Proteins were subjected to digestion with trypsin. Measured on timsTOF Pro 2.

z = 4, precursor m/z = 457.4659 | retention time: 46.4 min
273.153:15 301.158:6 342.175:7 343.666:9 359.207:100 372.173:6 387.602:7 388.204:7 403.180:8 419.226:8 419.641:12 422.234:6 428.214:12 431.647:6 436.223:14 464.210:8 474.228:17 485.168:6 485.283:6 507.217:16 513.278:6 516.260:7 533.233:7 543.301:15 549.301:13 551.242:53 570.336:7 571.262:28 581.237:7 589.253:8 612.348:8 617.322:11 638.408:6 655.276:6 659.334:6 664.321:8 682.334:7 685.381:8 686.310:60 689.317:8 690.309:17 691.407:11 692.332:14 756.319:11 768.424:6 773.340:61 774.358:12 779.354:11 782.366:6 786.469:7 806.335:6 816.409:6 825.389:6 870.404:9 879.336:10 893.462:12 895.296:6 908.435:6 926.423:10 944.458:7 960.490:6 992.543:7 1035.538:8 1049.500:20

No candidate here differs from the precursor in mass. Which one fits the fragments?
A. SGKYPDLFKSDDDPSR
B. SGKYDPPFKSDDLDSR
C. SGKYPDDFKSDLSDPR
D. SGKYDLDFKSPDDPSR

D, i.e. SGKYDLDFKSPDDPSR. How many b and y ions does each candidate match? 7 for A, 4 for B, 4 for C and 12 for D.

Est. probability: 0.99
Peak annotations: 273.153 = b3; 342.175 = y3-NH3; 359.207 = y3; 428.214 = int(KSPD); 436.223 = b4; 464.210 = int(GKYD); 474.228 = y4; 533.233 = b5-H2O; 551.242 = b5; 589.253 = y5; 664.321 = b6; 686.310 = y6; 756.319 = y7-NH3; 773.340 = y7; 774.358 = b14-H2O(2+); 779.354 = b7; 870.404 = y15(2+); 926.423 = b8